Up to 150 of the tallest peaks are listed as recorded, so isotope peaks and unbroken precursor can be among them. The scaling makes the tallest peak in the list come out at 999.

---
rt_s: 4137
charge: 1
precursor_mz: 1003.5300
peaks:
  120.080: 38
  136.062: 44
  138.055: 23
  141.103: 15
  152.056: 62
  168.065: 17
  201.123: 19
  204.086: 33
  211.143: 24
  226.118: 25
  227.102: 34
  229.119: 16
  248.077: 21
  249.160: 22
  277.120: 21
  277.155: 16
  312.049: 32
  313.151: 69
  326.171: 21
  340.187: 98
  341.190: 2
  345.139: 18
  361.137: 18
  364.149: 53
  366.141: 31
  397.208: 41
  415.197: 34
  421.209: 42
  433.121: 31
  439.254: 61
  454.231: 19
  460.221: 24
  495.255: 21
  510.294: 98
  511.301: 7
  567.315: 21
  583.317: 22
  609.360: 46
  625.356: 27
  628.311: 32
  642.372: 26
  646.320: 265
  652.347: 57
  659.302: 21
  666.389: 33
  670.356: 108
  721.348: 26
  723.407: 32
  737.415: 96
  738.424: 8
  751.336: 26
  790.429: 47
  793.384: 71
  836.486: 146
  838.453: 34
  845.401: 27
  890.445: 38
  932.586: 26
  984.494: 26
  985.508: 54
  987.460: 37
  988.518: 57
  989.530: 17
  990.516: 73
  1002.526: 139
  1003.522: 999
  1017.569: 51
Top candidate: LPFPQSPAF 99%
PTMs: none
Precursor mass error: +5.2 ppm
Intensity explained: 49%
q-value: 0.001
From protein: TIR domain-containing adapter molecule 1 (TICAM1, Q8IUC6)
Position in protein: 655-663
Organism: Homo sapiens
Neutral mass: 1002.523 Da
Peak labels:
120.080 imm. F
211.143 b2
313.151 internal PQS
421.209 y4
460.221 internal FPQS
583.317 b5
628.311 y6-H2O
646.320 y6
652.347 b6-H2O
670.356 b6
793.384 y7
838.453 b8
890.445 y8
985.508 prec-H2O
1003.522 prec

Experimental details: The material is from Homo sapiens. Conditions of this sample: strain: C1R.B*35:01; material: B-lymphoblastoid cells; genotype: transfected with HLA-B*35:01; treatment: uninfected; extract: HLA class I peptides immunopurified with W6/32 antibody; fraction: pool 6. Prep note: protease digestion skipped. MS used: Q Exactive.